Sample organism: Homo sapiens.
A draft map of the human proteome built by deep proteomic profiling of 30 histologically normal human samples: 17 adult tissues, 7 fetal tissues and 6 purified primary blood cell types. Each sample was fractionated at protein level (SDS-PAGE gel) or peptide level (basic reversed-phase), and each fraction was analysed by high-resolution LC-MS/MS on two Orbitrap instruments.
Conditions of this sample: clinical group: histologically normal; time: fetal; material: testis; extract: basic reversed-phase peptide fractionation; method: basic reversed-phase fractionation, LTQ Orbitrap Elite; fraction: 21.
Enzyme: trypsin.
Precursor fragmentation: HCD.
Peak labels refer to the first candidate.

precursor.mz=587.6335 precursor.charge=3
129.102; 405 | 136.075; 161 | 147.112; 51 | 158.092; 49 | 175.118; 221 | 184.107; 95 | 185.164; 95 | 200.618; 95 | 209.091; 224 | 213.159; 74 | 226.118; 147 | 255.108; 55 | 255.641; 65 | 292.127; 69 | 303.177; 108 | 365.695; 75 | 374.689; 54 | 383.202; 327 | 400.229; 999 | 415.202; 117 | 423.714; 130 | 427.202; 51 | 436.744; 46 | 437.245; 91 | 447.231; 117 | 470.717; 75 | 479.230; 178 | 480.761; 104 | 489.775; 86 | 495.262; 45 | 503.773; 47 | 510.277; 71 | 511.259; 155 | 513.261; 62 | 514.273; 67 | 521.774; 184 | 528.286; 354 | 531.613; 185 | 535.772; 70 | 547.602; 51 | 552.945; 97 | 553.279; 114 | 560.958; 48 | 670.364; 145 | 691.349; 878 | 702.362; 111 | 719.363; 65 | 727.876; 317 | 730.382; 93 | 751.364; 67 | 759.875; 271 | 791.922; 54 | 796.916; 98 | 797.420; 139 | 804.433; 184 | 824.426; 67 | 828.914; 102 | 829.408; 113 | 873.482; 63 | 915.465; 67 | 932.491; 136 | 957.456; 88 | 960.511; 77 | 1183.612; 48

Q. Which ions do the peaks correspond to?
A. 175.12 (y1 +R), 303.18 (y3 +GA), 400.23 (y4 +P), 200.62 (y4^2), 528.29 (y5 +Q), 691.35 (y6 +Y), 804.43 (y7 +L), 932.49 (y8 +Q), 702.36 (y12^2), 759.88 (y13^2 +D), 514.27 (b4), 415.20 (b7^2 +PAM(ox)), 957.46 (b8 +Q), 479.23 (b8^2), 535.77 (b9^2 +L), 158.09 (y1-NH3), 383.20 (y4-NH3), 511.26 (y5-NH3), 915.47 (y8-NH3), 1183.61 (y11-CH4SO), 670.36 (y12-CH4SO^2), 727.88 (y13-CH4SO^2), 751.36 (y13-NH3^2), 226.12 (b2-NH3), 470.72 (b8-NH3^2), 292.13 (YQ internal), 136.08 (Imm-Y)

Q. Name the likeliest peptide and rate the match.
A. NKDRPAM(ox)QLYQPGAR, probability 99%

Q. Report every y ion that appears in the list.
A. y1, y3, y4, y5, y6, y7, y8, y12 and y13.

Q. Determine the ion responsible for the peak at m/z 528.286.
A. You are looking at y5 at m/z 528.286, which corresponds to the last 5 residues (QPGAR), charge 1+.

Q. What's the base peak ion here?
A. The signal at m/z 400.229 corresponds to y4, namely the last 4 residues (PGAR), charge 1+.